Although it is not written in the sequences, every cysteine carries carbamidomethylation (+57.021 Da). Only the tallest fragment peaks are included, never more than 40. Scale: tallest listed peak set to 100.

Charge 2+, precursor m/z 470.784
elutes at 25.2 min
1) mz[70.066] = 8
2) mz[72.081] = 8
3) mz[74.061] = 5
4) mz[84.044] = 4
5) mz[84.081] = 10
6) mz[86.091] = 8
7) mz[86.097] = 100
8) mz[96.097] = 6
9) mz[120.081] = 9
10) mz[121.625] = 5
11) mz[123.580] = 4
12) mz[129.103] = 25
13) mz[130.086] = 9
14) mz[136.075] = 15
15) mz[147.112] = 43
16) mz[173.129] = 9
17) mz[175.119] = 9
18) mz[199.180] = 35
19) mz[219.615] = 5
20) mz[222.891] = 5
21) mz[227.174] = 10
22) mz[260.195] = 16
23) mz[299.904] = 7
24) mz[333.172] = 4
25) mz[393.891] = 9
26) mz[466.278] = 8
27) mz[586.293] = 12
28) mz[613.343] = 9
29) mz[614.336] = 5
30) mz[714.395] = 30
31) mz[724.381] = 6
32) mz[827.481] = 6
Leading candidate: ILTFYRK
Probability: 98%
Other candidates: nothing close
Intensity explained: 71% | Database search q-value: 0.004 | Protein match: Uncharacterized protein (ASPBRDRAFT_671211, A0A1L9UPN0) | Stretches of unproven order: Y5-R6
Labelled peaks: immonium T at 74.061 | immonium K-NH3 at 84.081 | immonium L/I at 86.097 | immonium F at 120.081 | y1-H2O at 129.103 | y1-NH3 at 130.086 | immonium Y at 136.075 | y1 at 147.112 | a2 at 199.180 | b2 at 227.174 | y3 at 466.278 | y4 at 613.343 | y5 at 714.395 | y6 at 827.481

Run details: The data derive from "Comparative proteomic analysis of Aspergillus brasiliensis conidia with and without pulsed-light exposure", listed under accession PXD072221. Sample organism: Aspergillus brasiliensis CBS 101740. The sample: strain: CBS 101740; material: conidia; treatment: untreated control; dose: 0 J/cm2. Enzyme used for proteolysis: trypsin. Instrument: Q Exactive HF.